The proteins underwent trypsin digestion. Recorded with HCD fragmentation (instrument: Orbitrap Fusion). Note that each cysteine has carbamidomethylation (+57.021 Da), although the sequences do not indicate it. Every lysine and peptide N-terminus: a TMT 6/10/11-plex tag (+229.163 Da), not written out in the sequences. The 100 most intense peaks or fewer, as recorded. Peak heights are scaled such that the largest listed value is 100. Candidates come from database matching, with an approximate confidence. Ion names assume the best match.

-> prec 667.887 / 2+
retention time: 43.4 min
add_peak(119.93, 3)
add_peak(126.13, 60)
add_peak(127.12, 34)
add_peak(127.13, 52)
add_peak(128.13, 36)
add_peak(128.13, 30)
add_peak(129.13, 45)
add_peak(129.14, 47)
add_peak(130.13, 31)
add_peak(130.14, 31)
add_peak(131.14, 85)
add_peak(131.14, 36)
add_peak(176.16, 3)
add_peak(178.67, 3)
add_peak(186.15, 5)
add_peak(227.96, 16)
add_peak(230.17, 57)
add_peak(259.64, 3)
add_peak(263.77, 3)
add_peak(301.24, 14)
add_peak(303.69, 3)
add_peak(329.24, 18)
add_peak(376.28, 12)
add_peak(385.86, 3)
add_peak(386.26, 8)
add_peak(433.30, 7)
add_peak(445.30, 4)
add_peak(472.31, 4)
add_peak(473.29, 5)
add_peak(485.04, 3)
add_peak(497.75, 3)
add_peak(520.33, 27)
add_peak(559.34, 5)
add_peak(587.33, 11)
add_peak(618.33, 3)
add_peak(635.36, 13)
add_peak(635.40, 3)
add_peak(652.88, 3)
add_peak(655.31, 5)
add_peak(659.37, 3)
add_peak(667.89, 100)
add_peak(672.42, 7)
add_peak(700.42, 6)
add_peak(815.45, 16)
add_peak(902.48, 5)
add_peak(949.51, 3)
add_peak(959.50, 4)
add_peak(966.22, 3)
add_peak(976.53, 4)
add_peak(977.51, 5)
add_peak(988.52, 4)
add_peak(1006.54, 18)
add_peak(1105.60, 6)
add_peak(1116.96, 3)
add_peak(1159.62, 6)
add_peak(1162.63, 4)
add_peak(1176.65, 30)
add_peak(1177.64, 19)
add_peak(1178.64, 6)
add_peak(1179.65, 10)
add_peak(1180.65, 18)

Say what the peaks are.
y1 +K: 376.28
y2 +G: 433.30
y3 +S: 520.33
y4 +D: 635.36
y7 +SNI: 949.51
y8 +G: 1006.54
b1 +V: 329.24
b2 +G: 386.26
b3 +S: 473.29
b4 +N: 587.33
b5 +I: 700.42
b6 +D: 815.45
b7 +S: 902.48
b8 +G: 959.50
y4-NH3: 618.33
y8-H2O: 988.52
a1: 301.24
a3: 445.30
a4: 559.34
a5: 672.42
parent-NH3++: 659.37
parent++: 667.89
tag ion: 230.17
reporter: 126.13
reporter: 127.12
reporter: 127.13
reporter: 128.13
reporter: 128.13
reporter: 129.13
reporter: 129.14
reporter: 130.13
reporter: 130.14
reporter: 131.14
reporter: 131.14

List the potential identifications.
VGSNIDSGK
Estimated confidence: 99%

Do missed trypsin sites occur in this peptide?
No missed sites.